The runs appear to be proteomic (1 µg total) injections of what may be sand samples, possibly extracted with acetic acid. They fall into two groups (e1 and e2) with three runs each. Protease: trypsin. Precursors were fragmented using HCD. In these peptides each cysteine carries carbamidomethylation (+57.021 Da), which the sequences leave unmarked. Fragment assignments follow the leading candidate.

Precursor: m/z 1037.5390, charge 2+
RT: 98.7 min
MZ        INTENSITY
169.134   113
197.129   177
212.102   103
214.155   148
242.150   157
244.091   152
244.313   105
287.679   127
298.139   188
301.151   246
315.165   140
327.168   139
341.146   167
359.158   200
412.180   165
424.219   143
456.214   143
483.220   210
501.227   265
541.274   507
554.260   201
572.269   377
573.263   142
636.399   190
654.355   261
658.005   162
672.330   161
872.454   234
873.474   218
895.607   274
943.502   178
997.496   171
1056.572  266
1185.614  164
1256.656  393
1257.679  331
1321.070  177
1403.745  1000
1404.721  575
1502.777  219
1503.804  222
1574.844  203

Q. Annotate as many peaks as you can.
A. 541.274 (y5), 654.355 (y6 +L), 872.454 (y8 +AF), 943.502 (y9 +A), 1056.572 (y10 +I), 1185.614 (y11 +E), 1256.656 (y12 +A), 1403.745 (y13 +F), 1502.777 (y14 +V), 359.158 (b4), 501.227 (b6 +AA), 572.269 (b7 +A), 315.165 (y3-H2O), 341.146 (b4-H2O), 412.180 (b5-H2O), 483.220 (b6-H2O), 554.260 (b7-H2O), 242.150 (AAV internal), 301.151 (SAAA internal)

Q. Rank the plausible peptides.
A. {"DGVSAAAVFAEIAAFLHAEGK": 0.99}

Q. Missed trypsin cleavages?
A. Missed sites: 0.

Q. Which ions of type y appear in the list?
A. y5, y6, y8, y9, y10, y11, y12, y13 and y14.

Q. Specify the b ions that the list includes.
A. b4, b6 and b7.

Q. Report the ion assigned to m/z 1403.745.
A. The annotation at m/z 1403.745 is y13, which stands for the last 13 residues (FAEIAAFLHAEGK), charge 1+.